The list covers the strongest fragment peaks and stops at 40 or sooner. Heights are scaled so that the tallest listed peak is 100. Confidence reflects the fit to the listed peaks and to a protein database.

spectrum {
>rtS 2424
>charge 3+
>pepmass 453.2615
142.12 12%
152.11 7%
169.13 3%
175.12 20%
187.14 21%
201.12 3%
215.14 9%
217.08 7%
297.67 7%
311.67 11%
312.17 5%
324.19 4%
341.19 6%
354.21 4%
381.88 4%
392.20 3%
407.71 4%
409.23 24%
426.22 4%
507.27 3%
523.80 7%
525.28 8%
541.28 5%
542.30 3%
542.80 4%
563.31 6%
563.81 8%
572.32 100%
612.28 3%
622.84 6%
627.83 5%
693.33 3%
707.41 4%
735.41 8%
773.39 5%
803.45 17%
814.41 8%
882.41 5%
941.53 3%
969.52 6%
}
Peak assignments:
y1 +R	175.12
y2 +H	312.17
y3 +P	409.23
y7	803.45
y10++ +PSR	572.32
y10+++	381.88
y11++ +T	622.84
b2 +LT	215.14
b10++	523.80
y3-NH3	392.20
y10-H2O++	563.31
y10-NH3++	563.81
a2	187.14
int PSR	341.19
int PSRPS	525.28
Best match: LTPSRPSPLPHR (confident)
Elemental formula: C60H100N20O16 | Share of listed intensity explained: 65% | Backbone bonds with an ion: 6 of 11 | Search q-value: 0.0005 | Neutral mass: 1356.763 Da

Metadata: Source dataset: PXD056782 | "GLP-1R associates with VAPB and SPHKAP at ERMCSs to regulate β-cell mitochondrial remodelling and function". The sample under study is from Rattus norvegicus. Sample details: material: beta cell line (insulinoma cells); extract: anti-FLAG co-immunoprecipitate, on-bead tryptic digest. Cleaved with trypsin. Fragmentation by HCD; spectra measured on Q Exactive.